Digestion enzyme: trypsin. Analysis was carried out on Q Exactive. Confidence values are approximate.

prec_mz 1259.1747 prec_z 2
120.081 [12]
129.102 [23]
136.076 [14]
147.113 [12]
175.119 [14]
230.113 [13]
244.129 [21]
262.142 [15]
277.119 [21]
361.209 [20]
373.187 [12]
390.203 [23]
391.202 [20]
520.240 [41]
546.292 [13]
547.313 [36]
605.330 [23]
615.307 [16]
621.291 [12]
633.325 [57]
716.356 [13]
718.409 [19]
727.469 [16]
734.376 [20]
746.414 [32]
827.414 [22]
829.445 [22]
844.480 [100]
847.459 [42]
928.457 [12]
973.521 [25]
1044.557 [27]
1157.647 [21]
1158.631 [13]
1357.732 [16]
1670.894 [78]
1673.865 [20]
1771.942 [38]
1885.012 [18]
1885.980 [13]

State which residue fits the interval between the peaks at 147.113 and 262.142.
They sit 115.029 apart, and that matches aspartate (D) (residue mass 115.027).

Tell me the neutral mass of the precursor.
(m/z − 1.00728) × 2 = 2516.335 Da.

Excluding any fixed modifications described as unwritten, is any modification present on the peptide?
No modification to report.

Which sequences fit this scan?
DKFEIITPSESILAEPTVSVVDK
Estimated confidence: high, 99%
Could also be: none

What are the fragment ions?
147.113: y1, 262.142: y2, 361.209: y3, 547.313: y5, 844.480: y8, 973.521: y9, 1044.557: y10, 1157.647: y11, 1670.894: y16, 1771.942: y17, 1885.012: y18, 244.129: b2, 391.202: b3, 520.240: b4, 633.325: b5, 746.414: b6, 847.459: b7, 1673.865: b15, 129.102: y1-H2O, 373.187: b3-H2O, 615.307: b5-H2O, 829.445: b7-H2O, 605.330: a5, 277.119: internal-FE, 390.203: internal-FEI, 120.081: imm(F)

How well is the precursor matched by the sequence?
Error in ppm: +3.5 (calculated m/z 1259.1704).

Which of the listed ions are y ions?
y1, y2, y3, y5, y8, y9, y10, y11, y16, y17 and y18.